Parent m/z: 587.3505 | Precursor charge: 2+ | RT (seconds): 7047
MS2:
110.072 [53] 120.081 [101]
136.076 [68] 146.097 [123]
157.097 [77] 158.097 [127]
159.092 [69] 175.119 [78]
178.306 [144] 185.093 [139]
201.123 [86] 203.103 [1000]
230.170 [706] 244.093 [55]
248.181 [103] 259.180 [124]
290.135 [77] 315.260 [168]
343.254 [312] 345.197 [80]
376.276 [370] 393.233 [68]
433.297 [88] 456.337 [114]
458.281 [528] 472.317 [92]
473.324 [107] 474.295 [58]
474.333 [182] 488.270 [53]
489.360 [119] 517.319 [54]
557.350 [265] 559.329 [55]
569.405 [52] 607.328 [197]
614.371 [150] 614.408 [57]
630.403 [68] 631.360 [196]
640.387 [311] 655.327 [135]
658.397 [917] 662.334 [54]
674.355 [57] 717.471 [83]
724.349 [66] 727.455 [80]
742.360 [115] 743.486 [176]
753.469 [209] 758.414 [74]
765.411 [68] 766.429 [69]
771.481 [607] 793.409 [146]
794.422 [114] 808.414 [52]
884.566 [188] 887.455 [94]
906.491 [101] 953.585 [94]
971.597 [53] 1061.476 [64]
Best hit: (+229.16)-LDVTILSPS
Match probability: 0.99
Intensity explained: 56%
Bond coverage: 7 of 8
Source protein: Filamin-B (Flnb, Q80X90)
Protein positions: 977-985
Observed mass: 1172.686 Da
Specificity: one end was not made by the enzyme
Order not fixed by the main ion series: P8-S9
Annotated peaks: 203.103 = y2, 290.135 = y3, 343.254 = b1, 458.281 = b2, 557.350 = b3, 658.397 = b4, 771.481 = b5, 884.566 = b6, 971.597 = b7, 185.093 = y2-H2O, 640.387 = b4-H2O, 753.469 = b5-H2O, 953.585 = b7-H2O, 315.260 = a1, 630.403 = a4, 743.486 = a5, 201.123 = internal VT, 230.170 = whole tag

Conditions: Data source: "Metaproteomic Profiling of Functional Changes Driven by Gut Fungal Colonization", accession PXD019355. The sample derives from Mus musculus. Conditions of this sample: material: jejunal tissue. The protease used was trypsin. These are HCD spectra acquired on Orbitrap Fusion Lumos.